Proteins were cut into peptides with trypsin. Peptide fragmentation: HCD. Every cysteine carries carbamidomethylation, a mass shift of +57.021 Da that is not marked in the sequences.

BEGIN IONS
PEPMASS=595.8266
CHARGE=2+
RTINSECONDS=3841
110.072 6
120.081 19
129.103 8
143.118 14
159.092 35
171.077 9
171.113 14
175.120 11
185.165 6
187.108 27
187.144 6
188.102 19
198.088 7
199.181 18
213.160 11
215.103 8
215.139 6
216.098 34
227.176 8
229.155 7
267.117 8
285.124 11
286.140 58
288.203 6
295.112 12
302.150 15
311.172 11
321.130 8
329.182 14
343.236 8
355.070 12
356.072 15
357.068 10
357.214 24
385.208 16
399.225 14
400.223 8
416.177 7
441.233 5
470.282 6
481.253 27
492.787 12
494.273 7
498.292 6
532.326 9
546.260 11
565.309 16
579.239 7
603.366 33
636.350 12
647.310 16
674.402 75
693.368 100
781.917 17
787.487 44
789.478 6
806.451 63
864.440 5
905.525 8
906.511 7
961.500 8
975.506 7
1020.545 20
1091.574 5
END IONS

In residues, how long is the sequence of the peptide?
12 residues.

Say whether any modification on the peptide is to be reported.
Modifications to report: none.

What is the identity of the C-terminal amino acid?
Arginine, symbol R.

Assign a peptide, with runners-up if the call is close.
VADVLGAAFATR [probable]

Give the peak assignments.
{"immonium F": 120.081, "a_2": 143.118, "b_2": 171.113, "y_1": 175.120, "b_3": 286.140, "a_4": 357.214, "b_4": 385.208, "ADVL internal": 399.225, "y_4": 494.273, "b_5": 498.292, "y_5": 565.309, "y_6": 636.350, "y_7": 693.368, "y_8": 806.451, "y_9": 905.525, "y_10": 1020.545}

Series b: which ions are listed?
b2, b3, b4 and b5.

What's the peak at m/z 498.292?
The peak at m/z 498.292 is b_5: the first 5 residues (VADVL), charge 1+.